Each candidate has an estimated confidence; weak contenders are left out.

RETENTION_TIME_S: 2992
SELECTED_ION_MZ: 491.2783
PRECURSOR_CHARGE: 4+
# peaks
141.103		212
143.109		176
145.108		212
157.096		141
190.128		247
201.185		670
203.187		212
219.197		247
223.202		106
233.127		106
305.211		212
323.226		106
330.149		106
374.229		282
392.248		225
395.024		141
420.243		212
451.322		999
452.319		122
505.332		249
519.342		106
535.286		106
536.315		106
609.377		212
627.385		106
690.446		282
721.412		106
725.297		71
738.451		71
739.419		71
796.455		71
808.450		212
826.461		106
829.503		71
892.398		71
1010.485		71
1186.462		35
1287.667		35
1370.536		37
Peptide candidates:
1. [iTRAQ8plex]-SLFSSIGEVESAK[iTRAQ8plex] (near certain)
Modifications: an iTRAQ 8-plex tag on the N-terminus and an iTRAQ 8-plex tag on K13; Theoretical neutral mass: 1961.0931 Da; Bonds covered: 6 of 12; Protein match: ELAV-like protein 1 (ELAVL1, Q15717); Protein positions: 38-50; Organism: Homo sapiens; Observed mass: 1961.084 Da
Marked peaks: y1 = 451.322, b2 = 505.332, b1 = 392.248, tag ion = 305.211, y3 = 609.377, b5-H2O = 808.450, b4-H2O = 721.412, b5 = 826.461, b4 = 739.419

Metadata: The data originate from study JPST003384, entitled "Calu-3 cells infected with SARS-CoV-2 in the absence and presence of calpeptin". The sample derives from Homo sapiens. Sample details: strain: Calu-3; material: cells. The peptides result from digestion with trypsin. Instrument = TripleTOF 5600.